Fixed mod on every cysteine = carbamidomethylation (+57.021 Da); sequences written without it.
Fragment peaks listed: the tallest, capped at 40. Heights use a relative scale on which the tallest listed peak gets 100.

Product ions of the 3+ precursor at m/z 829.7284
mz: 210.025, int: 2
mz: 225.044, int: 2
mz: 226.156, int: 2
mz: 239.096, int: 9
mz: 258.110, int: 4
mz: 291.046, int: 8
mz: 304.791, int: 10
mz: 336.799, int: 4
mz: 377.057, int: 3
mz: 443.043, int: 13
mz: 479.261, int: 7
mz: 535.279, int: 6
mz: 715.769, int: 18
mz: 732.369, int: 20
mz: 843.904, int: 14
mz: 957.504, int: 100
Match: EGAAGEASKDGAAGSAAEPKAEAGGATR
Conf.: 0.60
Competing matches: something unlisted (0.40)
Precursor neutral mass: 2486.163 Da
Fragment annotation: 957.504 -> y10; 732.369 -> y8; 843.904 -> y19^2+; 479.261 -> y10^2+; 258.110 -> b3; 226.156 -> internal PK

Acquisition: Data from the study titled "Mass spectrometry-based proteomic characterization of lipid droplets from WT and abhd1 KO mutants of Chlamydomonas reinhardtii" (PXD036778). Sampled organism(s): Chlamydomonas reinhardtii. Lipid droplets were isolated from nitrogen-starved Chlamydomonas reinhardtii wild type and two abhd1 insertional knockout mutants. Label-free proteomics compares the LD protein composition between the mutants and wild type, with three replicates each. Lipid droplets isolated by sucrose gradient flotation from French-press lysed N-starved cells, detergent and salt washed, trypsin digested, nanoLC-MS/MS on Q Exactive HF, label-free. Sample conditions: material: isolated lipid droplets; treatment: nitrogen starvation; genotype: abhd1-2 knockout. Digestion was done with trypsin. Measured on Q Exactive HF.